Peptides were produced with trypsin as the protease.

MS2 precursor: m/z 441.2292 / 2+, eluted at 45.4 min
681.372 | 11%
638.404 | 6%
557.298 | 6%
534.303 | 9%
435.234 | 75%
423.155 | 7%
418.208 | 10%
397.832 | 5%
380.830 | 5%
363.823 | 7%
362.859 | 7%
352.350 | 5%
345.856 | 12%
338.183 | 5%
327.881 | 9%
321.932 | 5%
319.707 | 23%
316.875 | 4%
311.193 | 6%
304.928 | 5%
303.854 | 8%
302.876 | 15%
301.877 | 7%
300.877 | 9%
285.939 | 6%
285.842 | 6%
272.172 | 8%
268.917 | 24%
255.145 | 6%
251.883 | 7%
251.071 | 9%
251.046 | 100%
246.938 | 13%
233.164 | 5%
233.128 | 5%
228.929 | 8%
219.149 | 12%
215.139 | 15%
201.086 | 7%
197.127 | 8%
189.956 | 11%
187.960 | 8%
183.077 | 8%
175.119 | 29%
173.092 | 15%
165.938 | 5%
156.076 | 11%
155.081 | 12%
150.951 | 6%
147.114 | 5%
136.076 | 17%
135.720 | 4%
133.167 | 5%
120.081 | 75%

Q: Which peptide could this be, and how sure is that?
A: EAFVPYR
Match probability: 0.98

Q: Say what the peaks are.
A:
120.08 imm. F
136.08 imm. Y
173.09 a2
175.12 y1
183.08 b2-H2O
201.09 b2
338.18 y2
418.21 y3-NH3
435.23 y3
534.30 y4
681.37 y5

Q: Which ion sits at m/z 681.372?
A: What appears at m/z 681.372 is y5, namely the last 5 residues (FVPYR), charge 1+.

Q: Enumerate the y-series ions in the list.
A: y1, y2, y3, y4 and y5.